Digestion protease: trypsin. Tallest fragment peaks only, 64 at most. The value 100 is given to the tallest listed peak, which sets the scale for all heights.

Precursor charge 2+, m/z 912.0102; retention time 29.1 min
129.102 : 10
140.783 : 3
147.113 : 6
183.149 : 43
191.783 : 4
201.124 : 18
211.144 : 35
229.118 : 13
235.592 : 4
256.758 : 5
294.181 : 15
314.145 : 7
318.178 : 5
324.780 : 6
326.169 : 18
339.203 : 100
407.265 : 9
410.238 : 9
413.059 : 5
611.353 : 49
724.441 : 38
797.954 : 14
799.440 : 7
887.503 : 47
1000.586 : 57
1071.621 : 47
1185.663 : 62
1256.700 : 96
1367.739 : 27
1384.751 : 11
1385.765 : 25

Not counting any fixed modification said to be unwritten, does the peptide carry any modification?
No, nothing to report.

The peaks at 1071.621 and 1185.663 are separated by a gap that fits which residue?
Gap 114.042: asparagine (N), residue mass 114.043.

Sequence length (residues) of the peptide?
Its length is 16 residues.

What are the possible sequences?
  DLPLQANALYLGFLFK (99%)

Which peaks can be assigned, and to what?
129.102 is y1-H2O | 147.113 is y1 | 183.149 is int LP-CO | 201.124 is a2 | 211.144 is int LP | 229.118 is b2 | 294.181 is y2 | 314.145 is int QAN | 318.178 is int LGF | 326.169 is b3 | 339.203 is int PLQ | 407.265 is y3 | 410.238 is int PLQA | 611.353 is y5 | 724.441 is y6 | 797.954 is y14²⁺ | 887.503 is y7 | 1000.586 is y8 | 1071.621 is y9 | 1185.663 is y10 | 1256.700 is y11 | 1367.739 is y12-NH3 | 1384.751 is y12

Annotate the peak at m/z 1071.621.
The m/z 1071.621 peak is y9, meaning the last 9 residues (ALYLGFLFK), charge 1+.

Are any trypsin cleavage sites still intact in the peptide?
No.